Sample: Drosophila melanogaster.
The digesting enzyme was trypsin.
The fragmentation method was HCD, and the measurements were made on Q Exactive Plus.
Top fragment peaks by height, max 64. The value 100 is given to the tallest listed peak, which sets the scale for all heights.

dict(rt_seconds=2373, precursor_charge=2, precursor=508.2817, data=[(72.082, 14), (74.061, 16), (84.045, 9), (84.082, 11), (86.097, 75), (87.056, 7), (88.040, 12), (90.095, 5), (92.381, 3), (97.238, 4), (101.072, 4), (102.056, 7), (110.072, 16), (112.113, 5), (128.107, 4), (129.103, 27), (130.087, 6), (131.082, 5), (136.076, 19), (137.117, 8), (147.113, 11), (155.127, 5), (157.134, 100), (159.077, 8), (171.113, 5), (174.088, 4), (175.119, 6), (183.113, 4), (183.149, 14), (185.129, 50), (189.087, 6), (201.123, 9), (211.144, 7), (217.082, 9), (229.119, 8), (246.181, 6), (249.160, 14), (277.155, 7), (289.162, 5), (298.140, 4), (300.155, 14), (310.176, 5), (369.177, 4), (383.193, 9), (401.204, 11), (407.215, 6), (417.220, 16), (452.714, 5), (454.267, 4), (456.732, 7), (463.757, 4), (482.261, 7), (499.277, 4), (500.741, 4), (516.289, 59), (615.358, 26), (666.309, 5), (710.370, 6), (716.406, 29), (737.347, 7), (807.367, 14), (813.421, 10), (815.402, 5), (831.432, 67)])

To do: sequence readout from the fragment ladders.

For the precursor at m/z 508.2817 in charge state 2+, the neutral mass is 1014.549 Da.

Start at 19.018 (water plus a proton) and follow the y series from the C-terminus:
y1 175.119: +156.101 = R
y2 289.162: +114.043 = N
y3 417.220: +128.058 = Q
y4 516.289: +99.069 = V
y5 615.358: +99.069 = V
y6 716.406: +101.048 = T
y7 831.432: +115.026 = D
The whole peptide (MH+) lies 184.12 above the last y ion, matching possibly A + L/I (order not shown)

Starting from a proton (1.007), the b series reads from the N-terminus:
b2 185.129: +184.122 = possibly A + L/I (order not shown)
b3 300.155: +115.026 = D
b4 401.204: +101.049 = T

These steps get as far as [184.122 Da]DTVVQNR, leaving the gaps open.

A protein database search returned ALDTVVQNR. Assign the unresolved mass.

AL weighs 184.121, for the gap of 184.122.
Peptide mass: 1014.546 Da (calculated).

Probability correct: 99%
Ions assigned: 72.082 V immonium, 74.061 T immonium, 84.045 Q-NH3 immonium, 86.097 L/I immonium, 87.056 N immonium, 88.040 D immonium, 101.072 Q immonium, 157.134 a2, 175.119 y1, 183.113 int. TV-H2O, 185.129 b2, 189.087 int. DT-CO, 201.123 int. TV, 217.082 int. DT, 229.119 int. LD, 289.162 y2, 300.155 b3, 383.193 b4-H2O, 401.204 b4, 407.215 y7-H2O(2+), 417.220 y3, 463.757 y8-H2O(2+), 482.261 b5-H2O, 499.277 parent-H2O(2+), 516.289 y4, 615.358 y5, 710.370 b7-NH3, 716.406 y6, 813.421 y7-H2O, 831.432 y7